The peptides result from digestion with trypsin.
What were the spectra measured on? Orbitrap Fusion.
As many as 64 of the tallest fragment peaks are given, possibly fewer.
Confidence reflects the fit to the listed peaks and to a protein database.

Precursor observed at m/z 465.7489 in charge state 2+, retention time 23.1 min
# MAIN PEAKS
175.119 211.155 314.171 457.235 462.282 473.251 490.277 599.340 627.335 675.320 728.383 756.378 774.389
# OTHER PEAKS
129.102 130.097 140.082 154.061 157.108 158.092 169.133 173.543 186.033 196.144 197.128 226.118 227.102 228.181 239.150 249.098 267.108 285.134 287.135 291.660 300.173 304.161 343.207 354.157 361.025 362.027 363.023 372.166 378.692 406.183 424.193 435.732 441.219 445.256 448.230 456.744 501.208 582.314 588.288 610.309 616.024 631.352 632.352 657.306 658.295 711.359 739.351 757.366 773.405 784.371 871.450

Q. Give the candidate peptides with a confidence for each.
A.
1. RVSFHER [very high]

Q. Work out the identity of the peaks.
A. 157.108 is y1-H2O, 158.092 is y1-NH3, 175.119 is y1, 228.181 is a2, 239.150 is b2-NH3, 249.098 is int HE-H2O, 267.108 is int HE, 285.134 is int FH, 287.135 is y2-NH3, 304.161 is y2, 314.171 is b5++, 343.207 is b3, 354.157 is int SFH-H2O, 372.166 is int SFH, 378.692 is b6++, 424.193 is y3-NH3, 441.219 is y3, 456.744 is prec-H2O++, 457.235 is prec-NH3++, 462.282 is a4, 473.251 is b4-NH3, 490.277 is b4, 501.208 is int SFHE, 588.288 is y4, 599.340 is a5, 610.309 is b5-NH3, 627.335 is b5, 657.306 is y5-H2O, 658.295 is y5-NH3, 675.320 is y5, 728.383 is a6, 739.351 is b6-NH3, 756.378 is b6, 757.366 is y6-NH3, 774.389 is y6

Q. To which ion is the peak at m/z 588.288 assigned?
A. m/z 588.288 represents y4, namely the last 4 residues (FHER), charge 1+.